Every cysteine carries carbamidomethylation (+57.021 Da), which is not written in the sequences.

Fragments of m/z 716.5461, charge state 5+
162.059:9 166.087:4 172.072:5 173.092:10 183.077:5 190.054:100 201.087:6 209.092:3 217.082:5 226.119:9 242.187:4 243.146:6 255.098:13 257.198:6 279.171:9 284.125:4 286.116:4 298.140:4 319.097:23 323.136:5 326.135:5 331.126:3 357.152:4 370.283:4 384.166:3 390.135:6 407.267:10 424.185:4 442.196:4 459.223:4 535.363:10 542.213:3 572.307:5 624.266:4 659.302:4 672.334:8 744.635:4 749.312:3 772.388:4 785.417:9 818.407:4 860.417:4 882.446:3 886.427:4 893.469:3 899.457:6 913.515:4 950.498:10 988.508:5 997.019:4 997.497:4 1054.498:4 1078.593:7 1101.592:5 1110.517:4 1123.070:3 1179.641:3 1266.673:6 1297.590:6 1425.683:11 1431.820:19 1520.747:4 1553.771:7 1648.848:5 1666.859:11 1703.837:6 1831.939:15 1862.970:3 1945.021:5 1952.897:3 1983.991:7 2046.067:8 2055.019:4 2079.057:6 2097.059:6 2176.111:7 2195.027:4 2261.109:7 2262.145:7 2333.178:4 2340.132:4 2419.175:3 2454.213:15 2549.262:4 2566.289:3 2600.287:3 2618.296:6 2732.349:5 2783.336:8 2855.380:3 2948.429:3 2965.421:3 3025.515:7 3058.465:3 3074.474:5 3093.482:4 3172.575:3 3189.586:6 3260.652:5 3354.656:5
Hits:
1. [Acetyl]-M[Oxidation]EATDNKINGNASETIKENGHSTKGNEDKKIF | 99%
Modified residues: acetylation on the N-terminus and oxidation on M1; Formula: C148H240N44O57S; Precursor error: -0.4 ppm; Intensity explained: 54%; Protein match: RRM domain-containing protein (sqd-1, Q4W5P0); Location: 1-32; Species: Caenorhabditis elegans; Order taken from the database: T4-I8, N9-N11, S13-E14, E18-H21, N26-D28
Peaks accounted for:
y1 166.09
y2 279.17
y3 407.27
y4 535.36
y7 893.47
y8 950.50
y9 1078.59
y10 1179.64
y11 1266.67
y15 1703.84
y16 1831.94
y17 1945.02
y18 2046.07
y20 2262.15
y21 2333.18
y24 2618.30
y29 3189.59
y30 3260.65
b1 190.05
b2 319.10
b3 390.14
y20-NH3^2+ 1123.07
y24-H2O 2600.29
y29-NH3 3172.58
b2-CH4SO 255.10
b3-CH4SO 326.14
b5-CH4SO 542.21
a1 162.06
internal-NG 172.07
internal-AT 173.09
internal-EA-H2O 183.08
internal-EA 201.09
internal-TD 217.08
internal-KI 242.19
internal-NK 243.15
internal-KK 257.20
internal-NGN 286.12
internal-TDN 331.13
internal-NGNA 357.15
internal-KKI 370.28
internal-TDNK 459.22

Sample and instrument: The sample analysed here came from Caenorhabditis elegans. Experimental condition: strain: syp-4::ha(ie29); gfp::cosa-1(meIs8); genotype: HA-tagged SYP-4, GFP-tagged COSA-1; material: meiotic nuclei from germline; time: young adult (48 hours after L1); medium: peptone-enriched nematode growth medium with E. coli OP50; treatment: bait: anti-HA antibody (SYP-4::HA); extract: anti-HA immunoprecipitation, in-gel digestion. Protease: chymotrypsin.